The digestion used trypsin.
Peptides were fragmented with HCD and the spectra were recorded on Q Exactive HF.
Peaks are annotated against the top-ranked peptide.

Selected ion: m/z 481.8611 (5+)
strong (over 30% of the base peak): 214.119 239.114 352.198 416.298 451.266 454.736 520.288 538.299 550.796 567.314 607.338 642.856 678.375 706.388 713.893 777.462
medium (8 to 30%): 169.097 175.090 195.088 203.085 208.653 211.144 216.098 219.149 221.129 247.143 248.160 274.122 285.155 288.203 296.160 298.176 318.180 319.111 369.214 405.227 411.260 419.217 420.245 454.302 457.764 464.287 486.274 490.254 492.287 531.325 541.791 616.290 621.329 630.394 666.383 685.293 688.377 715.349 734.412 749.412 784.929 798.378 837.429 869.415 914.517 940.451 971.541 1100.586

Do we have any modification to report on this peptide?
No.

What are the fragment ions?
416.30  y3
208.65  y3^2
531.33  y4
630.39  y5
777.46  y6
914.52  y7
457.76  y7^2
971.54  y8
486.27  y8^2
1100.59  y9
550.80  y9^2
607.34  y10^2
405.23  y10^3
642.86  y11^2
678.38  y12^2
713.89  y13^2
749.41  y14^2
784.93  y15^2
239.11  b2
352.20  b3
451.27  b4
538.30  b5
318.18  b6^2
706.39  b7
837.43  b8
419.22  b8^2
454.74  b9^2
490.25  b10^2
541.79  y9-H2O^2
520.29  b5-H2O
688.38  b7-H2O
169.10  int PA
175.09  int AM-CO
195.09  int GH
203.09  int AM
214.12  int AAA
219.15  int FV-CO
247.14  int FV
274.12  int AMA
285.16  int AAAA

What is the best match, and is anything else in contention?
{"THLVSPAMAAAAAIEGHFVDIRK": "99%"}

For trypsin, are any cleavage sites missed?
The count is 1, after R22.